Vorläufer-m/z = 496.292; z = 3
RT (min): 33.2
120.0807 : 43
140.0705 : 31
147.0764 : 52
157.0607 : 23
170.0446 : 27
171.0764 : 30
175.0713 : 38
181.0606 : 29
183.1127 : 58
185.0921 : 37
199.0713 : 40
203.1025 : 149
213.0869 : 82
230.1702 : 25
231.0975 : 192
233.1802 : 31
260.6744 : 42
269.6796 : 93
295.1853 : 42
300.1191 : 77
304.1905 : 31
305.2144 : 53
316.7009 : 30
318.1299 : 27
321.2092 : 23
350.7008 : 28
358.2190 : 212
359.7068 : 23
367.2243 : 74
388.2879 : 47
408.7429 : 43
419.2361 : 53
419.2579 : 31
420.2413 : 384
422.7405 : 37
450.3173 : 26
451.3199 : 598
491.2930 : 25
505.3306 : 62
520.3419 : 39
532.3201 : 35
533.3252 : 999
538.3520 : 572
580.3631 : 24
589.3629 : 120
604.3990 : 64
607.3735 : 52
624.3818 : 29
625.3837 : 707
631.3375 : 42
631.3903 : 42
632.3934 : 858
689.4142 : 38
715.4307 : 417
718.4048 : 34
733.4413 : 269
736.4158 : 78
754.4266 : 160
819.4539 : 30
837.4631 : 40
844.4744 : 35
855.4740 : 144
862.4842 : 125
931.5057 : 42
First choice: [+304.2071]-DIVTESSK[+304.2071]
Assignment confidence: 99%
Modifications: a TMTpro tag on the N-terminus and a TMTpro tag on K8; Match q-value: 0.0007; Protein match: Protein VAC14 homolog (Vac14, Q80WQ2); Protein positions: 163-170; Order not fixed by the main ion series: none
Explained peaks: 147.0764 int(SS-CO); 157.0607 int(SS-H2O); 175.0713 int(SS); 203.1025 int(TE-CO); 213.0869 int(TE-H2O); 231.0975 int(TE); 260.6744 y2-H2O++; 269.6796 y2++; 300.1191 int(TES-H2O); 304.1905 y3-H2O++; 305.2144 tag ion; 318.1299 int(TES); 419.2361 y5-H2O++; 420.2413 b1; 451.3199 y1; 505.3306 a2; 520.3419 y2-H2O; 533.3252 b2; 538.3520 y2; 604.3990 a3; 607.3735 y3-H2O; 625.3837 y3; 632.3934 b3; 715.4307 b4-H2O; 733.4413 b4; 736.4158 y4-H2O; 754.4266 y4; 837.4631 y5-H2O; 844.4744 b5-H2O; 855.4740 y5; 862.4842 b5; 931.5057 b6-H2O

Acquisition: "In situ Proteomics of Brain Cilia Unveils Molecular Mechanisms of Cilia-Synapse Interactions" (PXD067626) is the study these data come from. The analysed material came from Mus musculus. The sample: extract: streptavidin-enriched biotinylated proteins; fraction: fraction 4. For digestion, trypsin was used. Fragmentation: HCD.